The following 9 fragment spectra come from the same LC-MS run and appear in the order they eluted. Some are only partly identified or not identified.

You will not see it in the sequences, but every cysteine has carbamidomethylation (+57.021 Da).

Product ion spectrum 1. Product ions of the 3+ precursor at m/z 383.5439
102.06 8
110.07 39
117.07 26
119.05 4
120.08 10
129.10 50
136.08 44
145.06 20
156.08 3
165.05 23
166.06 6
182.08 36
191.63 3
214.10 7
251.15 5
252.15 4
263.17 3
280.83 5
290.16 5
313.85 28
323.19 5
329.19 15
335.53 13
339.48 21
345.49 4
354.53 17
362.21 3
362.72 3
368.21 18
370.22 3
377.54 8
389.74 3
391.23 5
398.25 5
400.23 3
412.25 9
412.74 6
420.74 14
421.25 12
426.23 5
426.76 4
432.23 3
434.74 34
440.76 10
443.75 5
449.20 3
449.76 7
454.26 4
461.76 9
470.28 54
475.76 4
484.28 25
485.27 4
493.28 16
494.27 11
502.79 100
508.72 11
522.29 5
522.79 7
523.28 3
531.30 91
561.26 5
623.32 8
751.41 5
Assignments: {"102.06": "imm. E", "117.07": "a2", "136.08": "imm. Y", "145.06": "b2", "182.08": "y1", "335.53": "y8(3+)", "354.53": "y9(3+)", "370.22": "b7(2+)", "377.54": "prec-H2O(3+)", "426.23": "b8-NH3(2+)", "434.74": "b8(2+)", "454.26": "y7(2+)", "475.76": "b9-NH3(2+)", "484.28": "b9(2+)", "494.27": "y8-NH3(2+)", "502.79": "y8(2+)", "522.29": "y9-H2O(2+)", "522.79": "y9-NH3(2+)", "531.30": "y9(2+)", "623.32": "y5", "751.41": "y6"}
Likeliest peptide: SGPRKGREVY (0.99)
Calculated mass: 1147.6098 Da
Precursor error: +0.1 ppm
Cleavages seen: 8 of 9
Protein match: Large ribosomal subunit protein eL18 (RPL18, Q07020)
Residues: 140-149
Precursor neutral mass: 1147.610 Da

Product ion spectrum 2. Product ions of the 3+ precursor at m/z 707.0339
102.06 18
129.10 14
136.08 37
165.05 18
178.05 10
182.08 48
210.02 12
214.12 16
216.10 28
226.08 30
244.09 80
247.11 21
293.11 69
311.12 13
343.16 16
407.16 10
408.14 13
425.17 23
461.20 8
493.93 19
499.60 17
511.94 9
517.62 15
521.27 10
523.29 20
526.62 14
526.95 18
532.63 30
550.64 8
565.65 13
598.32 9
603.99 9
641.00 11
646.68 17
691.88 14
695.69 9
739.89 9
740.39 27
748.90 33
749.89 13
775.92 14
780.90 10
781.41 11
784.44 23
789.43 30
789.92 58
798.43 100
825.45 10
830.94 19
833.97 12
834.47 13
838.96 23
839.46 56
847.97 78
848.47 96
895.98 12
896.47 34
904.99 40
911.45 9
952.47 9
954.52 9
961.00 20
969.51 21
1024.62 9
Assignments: {"102.06": "imm. E", "136.08": "imm. Y", "182.08": "y1", "214.12": "int NV", "216.10": "int NE-CO", "226.08": "int NE-H2O", "244.09": "int NE", "293.11": "y2-H2O", "311.12": "y2", "343.16": "int ENV", "407.16": "y3-H2O", "408.14": "y3-NH3", "425.17": "y3", "691.88": "b11(2+)", "739.89": "b12-H2O(2+)", "740.39": "b12-NH3(2+)", "748.90": "b12(2+)", "789.43": "b13-H2O(2+)", "789.92": "b13-NH3(2+)", "798.43": "b13(2+)", "838.96": "b14-H2O(2+)", "839.46": "b14-NH3(2+)", "847.97": "b14(2+)", "848.47": "b14(2+) 13C", "895.98": "b15-H2O(2+)", "896.47": "b15-NH3(2+)", "904.99": "b15(2+)", "961.00": "b16-NH3(2+)", "969.51": "b16(2+)"}
Likeliest peptide: QKRQKQVKDNENVVNEY (0.90)
Calculated mass: 2118.0818 Da
Precursor error: -0.9 ppm
Cleavages seen: 6 of 16
Protein match: Fibrinogen beta chain (FGB, P02675)
Residues: 156-172
Precursor neutral mass: 2118.080 Da

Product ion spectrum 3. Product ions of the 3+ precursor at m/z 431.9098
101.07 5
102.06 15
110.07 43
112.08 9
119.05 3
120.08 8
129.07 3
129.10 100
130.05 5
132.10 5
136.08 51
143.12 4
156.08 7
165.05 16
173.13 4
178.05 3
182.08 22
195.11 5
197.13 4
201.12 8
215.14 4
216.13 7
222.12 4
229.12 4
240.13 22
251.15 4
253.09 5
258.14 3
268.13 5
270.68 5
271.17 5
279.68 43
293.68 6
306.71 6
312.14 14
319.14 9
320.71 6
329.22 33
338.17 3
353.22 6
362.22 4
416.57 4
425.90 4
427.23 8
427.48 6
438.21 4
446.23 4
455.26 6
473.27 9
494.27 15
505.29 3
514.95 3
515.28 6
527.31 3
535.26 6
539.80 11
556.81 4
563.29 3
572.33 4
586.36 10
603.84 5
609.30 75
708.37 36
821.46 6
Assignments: none
Likeliest peptide: not identified
Precursor neutral mass: 1292.708 Da

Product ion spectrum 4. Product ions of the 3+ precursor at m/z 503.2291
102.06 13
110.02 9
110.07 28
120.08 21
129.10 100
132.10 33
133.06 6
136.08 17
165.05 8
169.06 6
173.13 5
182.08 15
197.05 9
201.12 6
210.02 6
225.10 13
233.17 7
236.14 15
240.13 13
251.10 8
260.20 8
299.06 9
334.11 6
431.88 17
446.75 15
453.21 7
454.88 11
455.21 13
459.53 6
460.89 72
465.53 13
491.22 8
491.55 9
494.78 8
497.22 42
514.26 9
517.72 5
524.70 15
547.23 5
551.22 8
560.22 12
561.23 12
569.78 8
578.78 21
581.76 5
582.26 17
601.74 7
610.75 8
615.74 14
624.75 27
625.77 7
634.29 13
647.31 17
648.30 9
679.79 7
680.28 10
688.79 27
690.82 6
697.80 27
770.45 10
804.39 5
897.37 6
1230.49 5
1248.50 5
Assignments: none
Likeliest peptide: no confident match
Precursor neutral mass: 1506.665 Da

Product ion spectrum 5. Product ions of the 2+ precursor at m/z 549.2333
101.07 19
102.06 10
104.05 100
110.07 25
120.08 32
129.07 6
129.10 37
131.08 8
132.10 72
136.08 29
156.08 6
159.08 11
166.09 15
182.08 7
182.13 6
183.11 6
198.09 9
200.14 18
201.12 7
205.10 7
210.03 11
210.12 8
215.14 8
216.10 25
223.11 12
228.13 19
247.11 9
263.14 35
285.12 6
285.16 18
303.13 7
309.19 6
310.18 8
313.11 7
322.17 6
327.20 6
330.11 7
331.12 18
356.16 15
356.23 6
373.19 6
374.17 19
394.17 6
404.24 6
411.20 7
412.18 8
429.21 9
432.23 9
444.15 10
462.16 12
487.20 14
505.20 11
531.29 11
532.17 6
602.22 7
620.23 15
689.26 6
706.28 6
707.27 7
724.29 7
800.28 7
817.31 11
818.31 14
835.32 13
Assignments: {"101.07": "imm. Q", "104.05": "imm. M", "131.08": "a2", "132.10": "y1", "159.08": "b2", "198.09": "int NT-H2O", "216.10": "int NT", "263.14": "y2", "303.13": "int SNT", "313.11": "int DSQ-H2O", "331.12": "int DSQ", "356.16": "b4-H2O", "373.19": "y3-H2O", "374.17": "b4", "462.16": "int NTMD", "487.20": "b5-H2O", "505.20": "b5", "602.22": "b6-H2O", "620.23": "b6", "689.26": "b7-H2O", "706.28": "y6-H2O", "707.27": "b7", "817.31": "b8-H2O", "835.32": "b8"}
Likeliest peptide: ASNTMDSQML (0.99)
Calculated mass: 1096.4529 Da
Precursor error: -0.8 ppm
Cleavages seen: 7 of 9
Protein match: Protein SON (SON, P18583)
Precursor neutral mass: 1096.452 Da

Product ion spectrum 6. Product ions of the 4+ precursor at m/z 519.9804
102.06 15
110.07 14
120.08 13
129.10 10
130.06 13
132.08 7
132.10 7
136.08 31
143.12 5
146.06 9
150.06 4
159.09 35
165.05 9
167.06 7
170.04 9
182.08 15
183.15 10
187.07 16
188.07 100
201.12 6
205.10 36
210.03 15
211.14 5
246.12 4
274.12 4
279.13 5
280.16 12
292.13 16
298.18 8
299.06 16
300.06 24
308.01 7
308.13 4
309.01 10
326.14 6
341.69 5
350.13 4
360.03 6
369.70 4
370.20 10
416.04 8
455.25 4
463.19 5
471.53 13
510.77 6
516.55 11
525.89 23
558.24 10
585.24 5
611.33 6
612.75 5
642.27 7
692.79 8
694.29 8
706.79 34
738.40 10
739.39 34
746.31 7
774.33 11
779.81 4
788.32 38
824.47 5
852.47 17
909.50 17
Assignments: {"102.06": "imm. E", "110.07": "imm. H", "136.08": "imm. Y", "159.09": "imm. W", "205.10": "y1", "274.12": "y2-H2O", "280.16": "int PLS-H2O", "292.13": "y2", "298.18": "int PLS", "308.13": "b3-H2O", "326.14": "b3", "471.53": "b12(3+)", "525.89": "b13(3+)", "558.24": "b14(3+)", "585.24": "b5", "642.27": "b11(2+)", "706.79": "b12(2+)", "779.81": "b13-NH3(2+)", "788.32": "b13(2+)"}
Likeliest peptide: TSHCVSASCRHEYPLSW (0.99)
Calculated mass: 2075.8942 Da
Precursor error: -0.8 ppm
Cleavages seen: 8 of 16
Protein match: NAD-dependent protein deacetylase sirtuin-2 (SIRT2, Q8IXJ6)
Residues: 192-208
Precursor neutral mass: 2075.892 Da

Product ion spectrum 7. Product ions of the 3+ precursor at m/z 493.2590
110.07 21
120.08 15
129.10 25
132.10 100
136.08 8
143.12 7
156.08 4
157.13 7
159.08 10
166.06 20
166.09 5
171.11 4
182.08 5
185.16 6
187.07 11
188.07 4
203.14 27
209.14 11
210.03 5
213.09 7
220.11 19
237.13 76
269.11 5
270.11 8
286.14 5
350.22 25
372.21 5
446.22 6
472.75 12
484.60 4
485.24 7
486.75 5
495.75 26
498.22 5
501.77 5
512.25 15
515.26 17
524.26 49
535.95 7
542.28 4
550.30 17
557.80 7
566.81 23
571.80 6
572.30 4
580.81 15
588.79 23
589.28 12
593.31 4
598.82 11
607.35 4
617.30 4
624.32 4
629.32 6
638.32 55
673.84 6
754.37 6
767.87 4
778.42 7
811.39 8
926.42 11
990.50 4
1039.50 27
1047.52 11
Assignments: {"110.07": "imm. H", "132.10": "y1", "143.12": "int GL-CO", "159.08": "int EG-CO", "171.11": "int GL", "187.07": "int EG", "203.14": "y2", "209.14": "a2", "213.09": "int PD", "237.13": "b2", "270.11": "int GPD", "286.14": "int DGL", "350.22": "b3", "486.75": "b10-H2O(2+)", "495.75": "b10(2+)", "498.22": "int PDGLD", "515.26": "b11-H2O(2+)", "524.26": "b11(2+)", "571.80": "b12-H2O(2+)", "572.30": "b12-NH3(2+)", "580.81": "b12(2+)", "607.35": "b5", "629.32": "b13-H2O(2+)", "638.32": "b13(2+)", "673.84": "b14(2+)", "778.42": "b8", "990.50": "b10", "1047.52": "b11"}
Likeliest peptide: VHLKEGGGPDGLDAL (0.99)
Calculated mass: 1476.7573 Da
Precursor error: -1.4 ppm
Cleavages seen: 9 of 14
Protein match: PiggyBac transposable element-derived protein 5 (PGBD5, Q8N414)
Residues: 301-315
Precursor neutral mass: 1476.755 Da

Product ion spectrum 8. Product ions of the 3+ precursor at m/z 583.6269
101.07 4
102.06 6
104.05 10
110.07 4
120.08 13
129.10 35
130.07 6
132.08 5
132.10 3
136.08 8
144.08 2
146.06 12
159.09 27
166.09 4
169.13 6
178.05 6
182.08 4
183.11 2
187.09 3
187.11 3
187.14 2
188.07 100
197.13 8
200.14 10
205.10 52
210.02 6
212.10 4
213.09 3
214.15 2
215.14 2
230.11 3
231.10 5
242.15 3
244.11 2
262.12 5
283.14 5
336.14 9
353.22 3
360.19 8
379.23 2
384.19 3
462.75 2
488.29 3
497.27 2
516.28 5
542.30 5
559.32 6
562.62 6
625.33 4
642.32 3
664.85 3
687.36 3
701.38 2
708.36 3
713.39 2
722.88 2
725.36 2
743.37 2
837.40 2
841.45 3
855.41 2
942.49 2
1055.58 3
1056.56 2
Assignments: {"101.07": "imm. Q", "102.06": "imm. E", "104.05": "imm. M", "136.08": "imm. Y", "159.09": "imm. W", "183.11": "b2-NH3", "187.09": "y1-H2O", "200.14": "b2", "205.10": "y1", "283.14": "int PGQ", "336.14": "y2", "360.19": "int PVY", "379.23": "b4-NH3", "384.19": "int PGQT", "462.75": "b9-H2O(2+)", "488.29": "int KPVY", "497.27": "int PGQTL", "542.30": "b5-NH3", "559.32": "b5", "625.33": "int PGQTLQ", "642.32": "int PVYPGQ", "713.39": "b7", "841.45": "b8", "942.49": "b9", "1055.58": "b10"}
Likeliest peptide: AKPVYPGQTLQTEMW (0.98)
Calculated mass: 1747.8603 Da
Precursor error: -0.8 ppm
Cleavages seen: 8 of 14
Protein match: Peroxisomal multifunctional enzyme type 2 (HSD17B4, P51659)
Residues: 564-578
Precursor neutral mass: 1747.859 Da

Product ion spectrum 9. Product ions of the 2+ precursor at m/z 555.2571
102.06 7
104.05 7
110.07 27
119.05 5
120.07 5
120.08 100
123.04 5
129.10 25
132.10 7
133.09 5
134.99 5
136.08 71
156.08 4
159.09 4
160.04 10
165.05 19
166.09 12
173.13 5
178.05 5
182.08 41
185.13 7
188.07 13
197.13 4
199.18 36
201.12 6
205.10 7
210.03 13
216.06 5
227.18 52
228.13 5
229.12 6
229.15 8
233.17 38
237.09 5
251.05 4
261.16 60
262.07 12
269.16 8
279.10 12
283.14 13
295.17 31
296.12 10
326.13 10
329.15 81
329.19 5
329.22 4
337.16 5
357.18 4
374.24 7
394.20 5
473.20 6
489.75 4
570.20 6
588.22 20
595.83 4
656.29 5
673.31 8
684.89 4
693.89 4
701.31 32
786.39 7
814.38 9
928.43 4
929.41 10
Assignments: {"104.05": "imm. M", "110.07": "imm. H", "120.08": "imm. F", "136.08": "imm. Y", "182.08": "y1", "279.10": "y2-NH3", "296.12": "y2", "326.13": "b3", "473.20": "b4", "588.22": "b5", "673.31": "a6", "701.31": "b6", "786.39": "a7", "814.38": "b7", "928.43": "b8"}
Likeliest peptide: MGHFDLLNY (0.95)
Calculated mass: 1108.5012 Da
Precursor error: -1.4 ppm
Cleavages seen: 6 of 8
Protein match: Splicing factor 3B subunit 5 (SF3B5, Q9BWJ5)
Residues: 44-52
Precursor neutral mass: 1108.500 Da

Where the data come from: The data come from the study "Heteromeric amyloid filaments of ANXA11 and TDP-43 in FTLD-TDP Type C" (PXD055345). organism=Homo sapiens. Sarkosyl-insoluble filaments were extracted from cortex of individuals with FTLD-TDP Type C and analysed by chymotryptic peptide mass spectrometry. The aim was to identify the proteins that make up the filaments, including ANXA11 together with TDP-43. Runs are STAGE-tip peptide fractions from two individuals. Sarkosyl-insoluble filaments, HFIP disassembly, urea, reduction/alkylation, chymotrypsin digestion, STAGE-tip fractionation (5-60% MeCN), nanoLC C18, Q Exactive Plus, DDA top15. Sample conditions: material: prefrontal cortex, sarkosyl-insoluble filament extract; clinical group: FTLD-TDP type C; extract: sarkosyl-insoluble, chymotrypsin digest; fraction: 1. The proteins underwent chymotrypsin digestion. MS instrument: Q Exactive Plus | fragmentation: HCD.